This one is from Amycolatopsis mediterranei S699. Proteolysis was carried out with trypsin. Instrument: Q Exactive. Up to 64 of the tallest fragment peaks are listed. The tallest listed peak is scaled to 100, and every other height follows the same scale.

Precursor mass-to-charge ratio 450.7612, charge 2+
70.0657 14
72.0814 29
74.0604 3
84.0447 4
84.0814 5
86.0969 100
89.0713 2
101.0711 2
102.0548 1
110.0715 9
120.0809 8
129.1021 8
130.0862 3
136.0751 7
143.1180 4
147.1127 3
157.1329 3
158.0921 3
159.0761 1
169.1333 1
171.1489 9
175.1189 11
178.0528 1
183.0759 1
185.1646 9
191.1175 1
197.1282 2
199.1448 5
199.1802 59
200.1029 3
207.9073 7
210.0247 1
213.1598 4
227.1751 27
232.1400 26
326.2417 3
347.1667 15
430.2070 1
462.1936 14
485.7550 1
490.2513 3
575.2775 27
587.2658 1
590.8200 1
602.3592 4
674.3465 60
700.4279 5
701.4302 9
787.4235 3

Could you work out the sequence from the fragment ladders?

Precursor m/z 450.7612 at 2+ works out to 899.508 Da neutral mass.

Start at 19.018 (water plus a proton) and follow the y series from the C-terminus:
y1 175.1189: +156.1011 = R
y2 232.1400: +57.0211 = G
y3 347.1667: +115.0267 = D
y4 462.1936: +115.0269 = D
y5 575.2775: +113.0839 = L/I
y6 674.3465: +99.0690 = V
y7 787.4235: +113.0770 = L/I
From the final y ion to the full peptide (MH+): 113.09 = L/I

Beginning at a proton (1.007), read the b ions from the N-terminus:
b2 227.1751: +226.1678 = a gap consistent with L/I + L/I
b3 326.2417: +99.0666 = V

Peptide match LIVIDDGR; calc. mass 899.508 Da. The ladders do not distinguish L from I.

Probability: 99%
Fragment annotation:
- 72.0814: Imm-V
- 86.0969: Imm-L/I
- 158.0921: y1-NH3+
- 175.1189: y1+
- 185.1646: internal-IV-CO
- 199.1802: a2+
- 213.1598: internal-IV
- 227.1751: b2+
- 232.1400: y2+
- 326.2417: b3+
- 347.1667: y3+
- 462.1936: y4+
- 575.2775: y5+
- 674.3465: y6+
- 787.4235: y7+